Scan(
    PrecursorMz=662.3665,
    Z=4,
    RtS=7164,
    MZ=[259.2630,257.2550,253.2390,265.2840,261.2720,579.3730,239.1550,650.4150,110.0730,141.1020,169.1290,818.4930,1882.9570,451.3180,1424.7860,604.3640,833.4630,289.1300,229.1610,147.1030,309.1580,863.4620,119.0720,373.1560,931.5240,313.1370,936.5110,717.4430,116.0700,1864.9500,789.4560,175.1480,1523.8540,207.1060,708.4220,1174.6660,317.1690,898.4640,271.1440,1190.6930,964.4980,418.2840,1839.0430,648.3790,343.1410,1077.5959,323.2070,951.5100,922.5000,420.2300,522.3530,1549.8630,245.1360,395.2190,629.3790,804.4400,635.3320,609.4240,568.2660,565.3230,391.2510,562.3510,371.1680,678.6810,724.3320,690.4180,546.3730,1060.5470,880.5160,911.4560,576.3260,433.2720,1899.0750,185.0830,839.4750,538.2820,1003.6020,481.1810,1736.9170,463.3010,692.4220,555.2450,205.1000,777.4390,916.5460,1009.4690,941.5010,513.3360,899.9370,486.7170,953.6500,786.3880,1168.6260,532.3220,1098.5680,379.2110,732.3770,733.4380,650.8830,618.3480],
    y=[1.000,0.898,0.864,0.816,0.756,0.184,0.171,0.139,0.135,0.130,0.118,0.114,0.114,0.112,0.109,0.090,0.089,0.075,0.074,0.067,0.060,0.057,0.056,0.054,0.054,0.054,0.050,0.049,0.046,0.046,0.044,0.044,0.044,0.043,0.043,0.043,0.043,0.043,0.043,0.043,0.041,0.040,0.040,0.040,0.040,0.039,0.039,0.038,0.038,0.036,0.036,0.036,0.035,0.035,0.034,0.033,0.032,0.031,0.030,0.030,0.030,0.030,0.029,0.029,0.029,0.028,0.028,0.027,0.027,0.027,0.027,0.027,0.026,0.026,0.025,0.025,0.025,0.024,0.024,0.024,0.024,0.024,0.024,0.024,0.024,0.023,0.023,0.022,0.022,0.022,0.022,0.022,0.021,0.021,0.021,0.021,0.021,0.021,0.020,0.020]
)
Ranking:
1) (tmtpro)-LGELTMQLHPVSDSSPAGAK(tmtpro), firm
Modifications: a TMTpro tag on the N-terminus and a TMTpro tag on K20 | Formula: C103[13C]14H194N26[15N]4O36S | Mass error: +0.9 ppm | Share of listed intensity explained: 17% | Bonds covered: 12 of 19 | Precursor neutral mass: 2645.437 Da | Order not fixed by the main ion series: L1-E3, M6-Q7, H9-P10, S12-D13, S14-P16
Identified fragments:
y3 579.37
y4 650.42
imm(H) 110.07
b5 818.49
b15-NH3 1882.96
y1 451.32
b10 1424.79
b3 604.36
b13++ 863.46
b6-H2O 931.52
b4 717.44
b11 1523.85
b14-NH3++ 898.46
b8 1190.69
b7 1077.60
y2 522.35
y3-NH3 562.35
b7-NH3 1060.55
b15-H2O++ 941.50
b19++ 1098.57

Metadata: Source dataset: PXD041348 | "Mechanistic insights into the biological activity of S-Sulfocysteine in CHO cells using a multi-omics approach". The sample material stems from Cricetulus griseus. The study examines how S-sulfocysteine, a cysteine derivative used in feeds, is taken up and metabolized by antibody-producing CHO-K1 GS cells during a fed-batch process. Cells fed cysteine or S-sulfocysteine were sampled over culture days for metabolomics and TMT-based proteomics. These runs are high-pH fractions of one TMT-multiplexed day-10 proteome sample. Conditions of this sample: run type: fraction series; strain: CHO-K1 GS; material: cells; extract: tryptic peptides, high pH reversed-phase fraction; fraction: fraction 3. Proteins were subjected to digestion with trypsin. The instrument in this experiment was timsTOF Pro.